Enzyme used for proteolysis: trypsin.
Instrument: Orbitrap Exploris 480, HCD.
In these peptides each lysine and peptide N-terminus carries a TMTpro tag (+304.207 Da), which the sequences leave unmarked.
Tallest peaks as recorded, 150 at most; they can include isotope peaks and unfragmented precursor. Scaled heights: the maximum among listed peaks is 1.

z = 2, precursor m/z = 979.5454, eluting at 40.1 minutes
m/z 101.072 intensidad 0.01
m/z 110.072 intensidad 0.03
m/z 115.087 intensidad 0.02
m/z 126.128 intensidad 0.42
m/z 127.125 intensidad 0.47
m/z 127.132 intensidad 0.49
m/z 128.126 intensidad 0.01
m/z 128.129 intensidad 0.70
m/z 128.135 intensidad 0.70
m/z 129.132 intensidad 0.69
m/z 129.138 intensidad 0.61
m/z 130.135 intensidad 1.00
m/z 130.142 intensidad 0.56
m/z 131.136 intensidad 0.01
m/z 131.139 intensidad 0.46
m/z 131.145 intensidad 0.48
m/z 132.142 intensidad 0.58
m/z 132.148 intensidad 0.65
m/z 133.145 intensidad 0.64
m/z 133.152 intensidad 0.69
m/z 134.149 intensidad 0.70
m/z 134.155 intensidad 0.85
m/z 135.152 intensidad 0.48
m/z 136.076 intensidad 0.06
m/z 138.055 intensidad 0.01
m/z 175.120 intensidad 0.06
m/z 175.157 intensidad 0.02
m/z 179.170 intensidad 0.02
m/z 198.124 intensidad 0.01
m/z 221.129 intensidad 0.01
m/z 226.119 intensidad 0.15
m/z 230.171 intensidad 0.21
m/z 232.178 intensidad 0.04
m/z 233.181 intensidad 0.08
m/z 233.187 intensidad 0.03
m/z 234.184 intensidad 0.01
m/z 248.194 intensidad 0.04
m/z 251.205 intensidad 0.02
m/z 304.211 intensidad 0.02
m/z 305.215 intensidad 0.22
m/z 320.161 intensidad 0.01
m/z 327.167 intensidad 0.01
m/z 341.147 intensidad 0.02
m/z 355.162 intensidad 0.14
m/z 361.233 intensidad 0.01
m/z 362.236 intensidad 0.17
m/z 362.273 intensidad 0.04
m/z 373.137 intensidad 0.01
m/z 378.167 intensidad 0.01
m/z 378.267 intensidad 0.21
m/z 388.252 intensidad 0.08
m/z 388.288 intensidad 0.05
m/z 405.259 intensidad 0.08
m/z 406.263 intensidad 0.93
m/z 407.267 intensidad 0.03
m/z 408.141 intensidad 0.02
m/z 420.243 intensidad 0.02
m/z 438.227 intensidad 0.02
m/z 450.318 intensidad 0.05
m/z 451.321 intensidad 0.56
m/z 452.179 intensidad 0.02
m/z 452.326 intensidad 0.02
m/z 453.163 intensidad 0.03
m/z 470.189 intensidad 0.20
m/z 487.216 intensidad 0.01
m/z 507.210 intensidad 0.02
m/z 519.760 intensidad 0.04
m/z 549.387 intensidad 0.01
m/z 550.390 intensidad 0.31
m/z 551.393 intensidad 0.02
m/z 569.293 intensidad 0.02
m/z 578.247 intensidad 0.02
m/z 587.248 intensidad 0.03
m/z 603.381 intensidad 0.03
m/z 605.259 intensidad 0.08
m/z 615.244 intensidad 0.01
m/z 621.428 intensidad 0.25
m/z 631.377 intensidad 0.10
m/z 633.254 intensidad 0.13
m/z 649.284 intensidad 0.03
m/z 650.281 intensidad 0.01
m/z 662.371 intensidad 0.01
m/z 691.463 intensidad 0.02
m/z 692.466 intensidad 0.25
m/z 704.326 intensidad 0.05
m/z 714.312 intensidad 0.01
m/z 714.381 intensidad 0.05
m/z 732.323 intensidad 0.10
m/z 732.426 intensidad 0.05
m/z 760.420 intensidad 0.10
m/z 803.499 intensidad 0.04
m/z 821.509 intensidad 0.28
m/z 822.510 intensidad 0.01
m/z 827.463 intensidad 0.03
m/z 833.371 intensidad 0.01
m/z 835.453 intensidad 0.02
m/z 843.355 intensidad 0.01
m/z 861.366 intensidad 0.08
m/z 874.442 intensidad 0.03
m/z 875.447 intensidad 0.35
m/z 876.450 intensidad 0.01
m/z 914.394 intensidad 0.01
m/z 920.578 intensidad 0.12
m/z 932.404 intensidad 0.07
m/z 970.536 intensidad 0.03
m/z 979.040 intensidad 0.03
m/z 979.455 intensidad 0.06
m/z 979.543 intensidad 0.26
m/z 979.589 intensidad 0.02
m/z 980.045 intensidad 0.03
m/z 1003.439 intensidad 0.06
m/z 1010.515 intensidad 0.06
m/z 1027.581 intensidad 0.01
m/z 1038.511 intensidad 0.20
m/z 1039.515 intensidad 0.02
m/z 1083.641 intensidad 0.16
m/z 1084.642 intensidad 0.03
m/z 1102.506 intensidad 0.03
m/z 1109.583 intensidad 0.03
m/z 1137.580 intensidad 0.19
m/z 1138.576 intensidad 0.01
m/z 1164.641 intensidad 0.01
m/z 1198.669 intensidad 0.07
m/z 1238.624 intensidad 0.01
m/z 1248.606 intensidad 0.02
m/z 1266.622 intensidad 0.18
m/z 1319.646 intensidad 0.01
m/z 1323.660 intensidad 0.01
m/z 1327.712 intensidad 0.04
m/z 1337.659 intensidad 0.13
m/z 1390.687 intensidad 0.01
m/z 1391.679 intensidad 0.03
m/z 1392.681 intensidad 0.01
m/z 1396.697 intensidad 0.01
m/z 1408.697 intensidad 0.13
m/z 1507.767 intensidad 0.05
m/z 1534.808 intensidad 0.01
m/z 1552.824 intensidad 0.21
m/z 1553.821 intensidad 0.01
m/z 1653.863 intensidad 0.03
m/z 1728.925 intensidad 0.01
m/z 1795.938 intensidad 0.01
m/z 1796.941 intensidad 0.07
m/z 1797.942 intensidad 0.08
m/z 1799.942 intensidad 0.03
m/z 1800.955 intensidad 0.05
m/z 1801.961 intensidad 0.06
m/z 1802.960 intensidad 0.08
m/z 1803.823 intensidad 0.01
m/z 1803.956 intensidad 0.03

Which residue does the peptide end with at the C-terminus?
That is lysine (K).

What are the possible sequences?
TPQEDYVEAAVK
ID confidence: secure

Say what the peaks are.
  451.321 y(1)
  550.390 y(2)
  621.428 y(3)
  692.466 y(4)
  821.509 y(5)
  920.578 y(6)
  1083.641 y(7)
  1198.669 y(8)
  1327.712 y(9)
  1552.824 y(11)
  406.263 b(1)
  631.377 b(3)
  760.420 b(4)
  875.447 b(5)
  1038.511 b(6)
  1137.580 b(7)
  1266.622 b(8)
  1337.659 b(9)
  1408.697 b(10)
  1507.767 b(11)
  803.499 y(5)-H2O
  1534.808 y(11)-H2O
  1248.606 b(8)-H2O
  1319.646 b(9)-H2O
  1390.687 b(10)-H2O
  1391.679 b(10)-NH3
  378.267 a(1)
  603.381 a(3)
  732.426 a(4)
  1010.515 a(6)
  1109.583 a(7)
  1238.624 a(8)
  970.536 precursor-H2O++
  979.543 precursor++
  198.124 int. PQ-CO
  226.119 int. PQ
  355.162 int. PQE
  373.137 int. QED
  378.167 int. DYV
  408.141 int. EDY
  470.189 int. PQED
  507.210 int. EDYV
  633.254 int. PQEDY
  732.323 int. PQEDYV
  101.072 Q immonium
  136.076 Y immonium
  305.215 intact tag
  126.128 tag reporter
  127.125 tag reporter
  127.132 tag reporter
  128.126 tag reporter
  128.129 tag reporter
  128.135 tag reporter
  129.132 tag reporter
  129.138 tag reporter
  130.135 tag reporter
  130.142 tag reporter
  131.136 tag reporter
  131.139 tag reporter
  131.145 tag reporter
  132.142 tag reporter
  132.148 tag reporter
  133.145 tag reporter
  133.152 tag reporter
  134.149 tag reporter
  134.155 tag reporter
  135.152 tag reporter
  407.267 b(1) iso1
  452.326 y(1) iso1
  551.393 y(2) iso1
  822.510 y(5) iso1
  876.450 b(5) iso1
  980.045 precursor++ iso1
  1039.515 b(6) iso1
  1084.642 y(7) iso1
  1138.576 b(7) iso1
  1392.681 b(10)-NH3 iso1
  1553.821 y(11) iso1

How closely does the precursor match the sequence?
We calculate m/z 979.5400, so the error is +5.6 ppm.

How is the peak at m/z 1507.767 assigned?
For m/z 1507.767, the assignment is b(11): the first 11 residues (TPQEDYVEAAV), charge 1+.